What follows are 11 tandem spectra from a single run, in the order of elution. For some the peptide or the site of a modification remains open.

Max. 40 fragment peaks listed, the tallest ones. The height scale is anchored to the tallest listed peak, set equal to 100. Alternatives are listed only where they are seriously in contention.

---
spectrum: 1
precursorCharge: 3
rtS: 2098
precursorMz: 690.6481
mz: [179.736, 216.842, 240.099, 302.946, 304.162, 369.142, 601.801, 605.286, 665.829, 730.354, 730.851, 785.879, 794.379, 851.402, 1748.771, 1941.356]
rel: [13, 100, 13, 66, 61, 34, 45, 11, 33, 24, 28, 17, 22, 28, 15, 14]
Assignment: not identified

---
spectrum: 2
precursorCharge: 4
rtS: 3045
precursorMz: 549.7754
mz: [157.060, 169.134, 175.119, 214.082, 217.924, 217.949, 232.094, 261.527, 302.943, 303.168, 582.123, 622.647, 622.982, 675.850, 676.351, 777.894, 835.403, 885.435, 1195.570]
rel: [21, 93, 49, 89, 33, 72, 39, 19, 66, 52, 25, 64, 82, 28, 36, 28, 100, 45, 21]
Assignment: SSGVPVDGFYTEEVRQGGRR (90%)
Precursor error: +0.3 ppm
Explained intensity: 56%
Peak assignments: y(1) (175.12), y(11)²⁺ (675.85), y(13)²⁺ (777.89), y(14)²⁺ (835.40), y(16)³⁺ (622.65), b(3) (232.09), b(2)-H2O (157.06), b(3)-H2O (214.08), y(16)³⁺+i (622.98), y(11)²⁺+i (676.35)

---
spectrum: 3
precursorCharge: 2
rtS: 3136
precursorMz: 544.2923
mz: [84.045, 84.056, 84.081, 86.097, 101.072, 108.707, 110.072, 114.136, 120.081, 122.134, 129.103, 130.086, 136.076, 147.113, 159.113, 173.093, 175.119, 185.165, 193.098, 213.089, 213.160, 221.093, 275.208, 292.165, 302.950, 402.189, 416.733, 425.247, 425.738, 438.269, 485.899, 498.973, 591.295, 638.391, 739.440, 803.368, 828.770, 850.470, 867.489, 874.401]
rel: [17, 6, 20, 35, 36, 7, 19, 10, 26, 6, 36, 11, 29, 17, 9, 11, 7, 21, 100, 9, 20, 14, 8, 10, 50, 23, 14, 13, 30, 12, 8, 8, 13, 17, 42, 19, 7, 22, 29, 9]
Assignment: no confident match

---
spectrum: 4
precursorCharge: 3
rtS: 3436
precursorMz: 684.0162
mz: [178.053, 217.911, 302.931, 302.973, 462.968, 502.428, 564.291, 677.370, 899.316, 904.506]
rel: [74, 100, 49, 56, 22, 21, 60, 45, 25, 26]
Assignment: SSGSGAGKGAVSAEQVIAGFNR (60%)
Peak assignments: y(5) (564.29), y(6) (677.37), y(8) (904.51)

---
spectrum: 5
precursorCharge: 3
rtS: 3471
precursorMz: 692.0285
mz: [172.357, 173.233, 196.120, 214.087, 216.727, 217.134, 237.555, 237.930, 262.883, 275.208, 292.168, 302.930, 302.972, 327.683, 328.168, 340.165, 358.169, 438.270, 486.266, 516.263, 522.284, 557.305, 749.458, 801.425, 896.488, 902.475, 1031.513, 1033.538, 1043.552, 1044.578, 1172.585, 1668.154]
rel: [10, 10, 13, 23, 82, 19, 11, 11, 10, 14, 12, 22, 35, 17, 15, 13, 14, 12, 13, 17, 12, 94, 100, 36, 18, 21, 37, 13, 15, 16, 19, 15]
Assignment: unassigned

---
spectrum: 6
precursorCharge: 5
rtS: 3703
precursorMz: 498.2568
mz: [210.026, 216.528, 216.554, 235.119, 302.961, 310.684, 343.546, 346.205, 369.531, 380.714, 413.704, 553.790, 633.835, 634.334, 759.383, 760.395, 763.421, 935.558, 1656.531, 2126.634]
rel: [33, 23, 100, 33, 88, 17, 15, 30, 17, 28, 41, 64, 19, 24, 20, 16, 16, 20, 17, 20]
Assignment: not identified

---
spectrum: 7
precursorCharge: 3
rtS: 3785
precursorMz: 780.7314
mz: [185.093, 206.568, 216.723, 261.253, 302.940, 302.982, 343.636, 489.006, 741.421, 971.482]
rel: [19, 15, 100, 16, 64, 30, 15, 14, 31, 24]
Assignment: SPTLYGISHDDLKGDPLLDQR (60%)
Peak assignments: y(6) (741.42), y(17)²⁺ (971.48), b(2) (185.09)

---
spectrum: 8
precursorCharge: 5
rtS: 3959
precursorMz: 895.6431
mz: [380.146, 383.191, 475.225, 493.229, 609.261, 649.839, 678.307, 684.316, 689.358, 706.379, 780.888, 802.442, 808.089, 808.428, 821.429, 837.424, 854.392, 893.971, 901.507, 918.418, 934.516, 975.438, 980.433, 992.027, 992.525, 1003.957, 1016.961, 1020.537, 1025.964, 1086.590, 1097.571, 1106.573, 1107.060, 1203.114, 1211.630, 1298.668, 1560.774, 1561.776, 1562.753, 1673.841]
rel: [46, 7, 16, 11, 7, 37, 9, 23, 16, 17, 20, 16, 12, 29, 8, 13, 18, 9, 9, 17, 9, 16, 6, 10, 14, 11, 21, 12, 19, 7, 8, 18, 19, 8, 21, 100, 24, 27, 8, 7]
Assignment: none found

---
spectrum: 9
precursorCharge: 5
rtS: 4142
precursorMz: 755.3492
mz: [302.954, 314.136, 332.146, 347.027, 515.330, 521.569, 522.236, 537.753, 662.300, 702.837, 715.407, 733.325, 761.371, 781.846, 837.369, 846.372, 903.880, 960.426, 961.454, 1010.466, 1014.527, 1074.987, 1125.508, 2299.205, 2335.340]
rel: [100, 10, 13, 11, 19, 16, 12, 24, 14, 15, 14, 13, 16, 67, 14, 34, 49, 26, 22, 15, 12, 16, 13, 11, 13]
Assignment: none found

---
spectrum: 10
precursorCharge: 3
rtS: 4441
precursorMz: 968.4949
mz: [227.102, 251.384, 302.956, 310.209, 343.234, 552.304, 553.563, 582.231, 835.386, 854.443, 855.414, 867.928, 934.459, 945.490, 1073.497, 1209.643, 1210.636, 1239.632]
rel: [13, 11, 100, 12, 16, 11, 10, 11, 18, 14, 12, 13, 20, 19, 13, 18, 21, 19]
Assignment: no confident match

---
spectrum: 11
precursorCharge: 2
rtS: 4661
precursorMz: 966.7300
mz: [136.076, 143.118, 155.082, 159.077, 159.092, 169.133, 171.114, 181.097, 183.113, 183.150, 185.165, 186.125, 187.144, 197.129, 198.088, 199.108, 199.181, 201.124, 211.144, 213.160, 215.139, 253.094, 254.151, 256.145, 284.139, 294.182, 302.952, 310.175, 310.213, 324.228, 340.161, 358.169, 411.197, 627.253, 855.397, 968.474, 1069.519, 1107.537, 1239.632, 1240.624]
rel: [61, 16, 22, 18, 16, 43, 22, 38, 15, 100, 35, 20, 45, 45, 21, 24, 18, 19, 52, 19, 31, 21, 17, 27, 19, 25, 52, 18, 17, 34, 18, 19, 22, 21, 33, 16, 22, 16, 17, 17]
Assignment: no confident match

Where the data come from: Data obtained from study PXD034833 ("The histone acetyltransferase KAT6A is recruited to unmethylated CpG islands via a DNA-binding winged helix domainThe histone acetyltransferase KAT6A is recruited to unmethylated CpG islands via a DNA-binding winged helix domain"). Organism of origin: Homo sapiens. Affinity purification–mass spectrometry to identify interaction partners of the histone acetyltransferase KAT6A. FLAG-HA-tagged wild-type KAT6A, a winged helix WH1 KQ-AA DNA-binding mutant and a FLAG-HA-GFP control were stably expressed in HEK293 cells and immunoprecipitated, in biological triplicates. Experimental condition: strain: HEK293; material: cells; extract: FLAG immunoprecipitation. Digested with trypsin. The measurements used Q Exactive HF as the mass spectrometer and HCD for fragmentation.